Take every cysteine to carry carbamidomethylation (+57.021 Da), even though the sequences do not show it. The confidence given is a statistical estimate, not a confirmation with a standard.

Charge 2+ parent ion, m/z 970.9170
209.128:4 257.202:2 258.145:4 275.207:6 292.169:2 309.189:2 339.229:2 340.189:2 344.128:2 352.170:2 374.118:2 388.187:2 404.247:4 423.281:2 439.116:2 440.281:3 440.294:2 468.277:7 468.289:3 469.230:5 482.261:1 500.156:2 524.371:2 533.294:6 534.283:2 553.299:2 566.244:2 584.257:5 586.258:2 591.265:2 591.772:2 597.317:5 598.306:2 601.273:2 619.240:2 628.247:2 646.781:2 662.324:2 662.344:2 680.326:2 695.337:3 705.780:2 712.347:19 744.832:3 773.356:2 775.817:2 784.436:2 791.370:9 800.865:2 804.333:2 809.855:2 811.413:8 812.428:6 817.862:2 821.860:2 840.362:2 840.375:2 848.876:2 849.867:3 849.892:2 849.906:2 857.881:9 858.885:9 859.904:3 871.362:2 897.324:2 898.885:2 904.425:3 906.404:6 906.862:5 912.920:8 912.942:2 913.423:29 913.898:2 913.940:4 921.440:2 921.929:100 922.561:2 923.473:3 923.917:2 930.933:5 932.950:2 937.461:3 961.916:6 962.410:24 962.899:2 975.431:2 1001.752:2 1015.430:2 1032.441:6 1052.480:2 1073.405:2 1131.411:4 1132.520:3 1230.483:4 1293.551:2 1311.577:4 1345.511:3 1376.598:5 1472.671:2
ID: KPEIEDVGS[Phospho]DEEEEKK
Est. probability: 0.99
Could also be: n/a
Formula: C77H126N19O37P
Mass error: -5.4 ppm
Matched intensity: 58%
Neutral mass: 1939.819 Da
Order not fixed by the main ion series: P2-I4
Peak annotations: {"921.929": "p-H3PO4²⁺", "962.410": "p-NH3²⁺", "712.347": "b6", "857.881": "y15-H3PO4²⁺", "791.370": "y6", "811.413": "b7", "468.277": "b4", "275.207": "y2", "906.404": "y7", "533.294": "y4", "961.916": "p-H2O²⁺", "1032.441": "y9-H3PO4", "906.862": "y15²⁺", "597.317": "b5", "469.230": "b9-H3PO4²⁺", "404.247": "y3", "258.145": "EK internal", "209.128": "b2-NH3", "744.832": "y13-H3PO4²⁺", "440.281": "a4", "695.337": "b6-NH3", "937.461": "b9-H3PO4", "975.431": "y8-H3PO4", "1073.405": "y8", "848.876": "b15-H3PO4²⁺", "773.356": "y6-H2O", "591.772": "b11-H3PO4²⁺ M+1", "1052.480": "b10-H3PO4", "662.344": "y5", "374.118": "DEE internal", "591.265": "b11-H3PO4²⁺", "439.116": "DVGS[Phospho] internal"}

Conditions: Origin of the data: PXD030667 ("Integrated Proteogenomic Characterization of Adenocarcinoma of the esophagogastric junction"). Taxon: Homo sapiens. Proteins were subjected to digestion with trypsin. The instrument was autoflex.